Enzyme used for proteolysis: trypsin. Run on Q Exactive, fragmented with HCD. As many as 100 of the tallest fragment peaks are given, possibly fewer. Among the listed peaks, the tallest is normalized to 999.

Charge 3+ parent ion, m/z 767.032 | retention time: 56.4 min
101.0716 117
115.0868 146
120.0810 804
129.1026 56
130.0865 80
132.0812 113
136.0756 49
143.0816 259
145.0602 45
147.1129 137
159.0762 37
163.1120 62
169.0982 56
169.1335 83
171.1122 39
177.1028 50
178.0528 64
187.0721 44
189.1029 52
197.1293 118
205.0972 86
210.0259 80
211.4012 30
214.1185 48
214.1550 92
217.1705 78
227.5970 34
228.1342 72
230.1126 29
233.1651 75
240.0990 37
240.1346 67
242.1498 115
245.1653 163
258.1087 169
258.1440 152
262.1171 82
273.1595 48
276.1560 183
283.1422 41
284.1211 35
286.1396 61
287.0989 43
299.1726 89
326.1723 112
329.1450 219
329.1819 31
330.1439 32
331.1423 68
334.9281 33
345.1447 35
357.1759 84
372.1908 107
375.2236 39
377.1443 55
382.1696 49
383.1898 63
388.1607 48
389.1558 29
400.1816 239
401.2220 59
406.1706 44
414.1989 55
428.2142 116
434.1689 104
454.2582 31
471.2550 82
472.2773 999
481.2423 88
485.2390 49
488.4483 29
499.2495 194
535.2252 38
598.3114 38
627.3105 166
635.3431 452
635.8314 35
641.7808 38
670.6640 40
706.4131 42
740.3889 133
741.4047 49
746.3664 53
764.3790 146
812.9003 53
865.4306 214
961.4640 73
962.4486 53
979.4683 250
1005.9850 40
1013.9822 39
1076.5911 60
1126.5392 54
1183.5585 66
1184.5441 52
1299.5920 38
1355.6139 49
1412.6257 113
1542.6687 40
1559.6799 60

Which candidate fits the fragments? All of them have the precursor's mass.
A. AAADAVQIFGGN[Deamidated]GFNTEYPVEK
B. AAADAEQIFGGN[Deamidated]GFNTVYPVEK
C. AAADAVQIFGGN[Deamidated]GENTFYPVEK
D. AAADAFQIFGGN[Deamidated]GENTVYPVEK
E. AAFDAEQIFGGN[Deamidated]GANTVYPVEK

AAADAVQIFGGN[Deamidated]GFNTEYPVEK, labeled A.

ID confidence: 0.95
What each peak is: y4 472.2773, imm. F 120.0810, y5 635.3431, b2 143.0816, y8 979.4683, b5 400.1816, b4 329.1450, y7 865.4306, b6 499.2495, y2 276.1560, int. AAD 258.1087, b7 627.3105, y2-H2O 258.1440, a2 115.0868, y6 764.3790, y1 147.1129, b8 740.3889, int. PV 197.1293, imm. Q 101.0716, int. QI 242.1498, y13 1412.6257, int. PVE 326.1723, int. N[Deamidated]GFN 434.1689, int. QI-CO 214.1550, int. AVQ 299.1726, b6-H2O 481.2423, int. FG 205.0972, int. ADAV 357.1759, int. PV-CO 169.1335, int. FN 262.1171, a6 471.2550, y1-NH3 130.0865, y8-H2O 961.4640, int. VQ 228.1342, y10 1183.5585, int. DAV 286.1396, y14 1559.6799, y1-H2O 129.1026, int. FGGN[Deamidated] 377.1443, int. DAVQ 414.1989, y9 1126.5392, y6-H2O 746.3664, y8-NH3 962.4486, int. FG-CO 177.1028, imm. Y 136.0756, y12 1355.6139, b5-H2O 382.1696, b3 214.1185, int. AD 187.0721, int. GGN[Deamidated]G 287.0989, y14-NH3 1542.6687, int. AV 171.1122, y3 375.2236, int. AD-CO 159.0762, y4-H2O 454.2582